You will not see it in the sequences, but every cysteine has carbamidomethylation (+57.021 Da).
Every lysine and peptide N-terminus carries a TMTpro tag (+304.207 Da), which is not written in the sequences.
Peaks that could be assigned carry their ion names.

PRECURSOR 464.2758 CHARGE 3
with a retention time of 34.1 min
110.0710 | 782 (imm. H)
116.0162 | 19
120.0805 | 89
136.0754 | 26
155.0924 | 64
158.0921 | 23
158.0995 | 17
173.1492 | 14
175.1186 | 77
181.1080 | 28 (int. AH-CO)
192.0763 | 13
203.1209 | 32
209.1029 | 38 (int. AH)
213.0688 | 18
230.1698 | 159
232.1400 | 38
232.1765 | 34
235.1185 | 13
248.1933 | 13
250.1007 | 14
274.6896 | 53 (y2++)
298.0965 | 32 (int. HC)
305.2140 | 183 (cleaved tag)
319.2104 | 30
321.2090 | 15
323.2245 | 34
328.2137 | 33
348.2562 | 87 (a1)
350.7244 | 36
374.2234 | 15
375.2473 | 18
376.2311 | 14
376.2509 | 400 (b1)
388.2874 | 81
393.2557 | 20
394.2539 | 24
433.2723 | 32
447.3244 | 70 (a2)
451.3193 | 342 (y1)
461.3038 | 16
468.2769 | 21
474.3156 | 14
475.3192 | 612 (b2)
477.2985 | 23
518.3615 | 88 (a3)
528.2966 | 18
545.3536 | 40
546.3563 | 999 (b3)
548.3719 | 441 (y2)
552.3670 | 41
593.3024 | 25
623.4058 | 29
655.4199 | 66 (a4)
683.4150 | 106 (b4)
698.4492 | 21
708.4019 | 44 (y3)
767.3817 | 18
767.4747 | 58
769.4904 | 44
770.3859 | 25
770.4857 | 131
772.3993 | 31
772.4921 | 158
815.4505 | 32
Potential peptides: {"AVAHCPK": 0.99}
Modified residues: only the fixed ones
Calculated mass: 1389.8048 Da
Precursor error: +0.6 ppm
Backbone bonds with an ion: 6 of 6
Organism: Mus musculus
Residues whose order the peaks leave open: none

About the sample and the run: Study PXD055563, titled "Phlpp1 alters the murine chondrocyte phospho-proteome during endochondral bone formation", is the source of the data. Species of origin: Mus musculus. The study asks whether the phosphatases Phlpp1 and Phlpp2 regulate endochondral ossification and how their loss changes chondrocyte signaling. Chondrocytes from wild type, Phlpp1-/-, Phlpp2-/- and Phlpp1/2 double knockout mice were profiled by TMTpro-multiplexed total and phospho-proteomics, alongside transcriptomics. Sample conditions: material: chondrocytes; extract: total protein (unenriched); fraction: 10. Proteolysis: trypsin. Spectrometer: Orbitrap Fusion Lumos.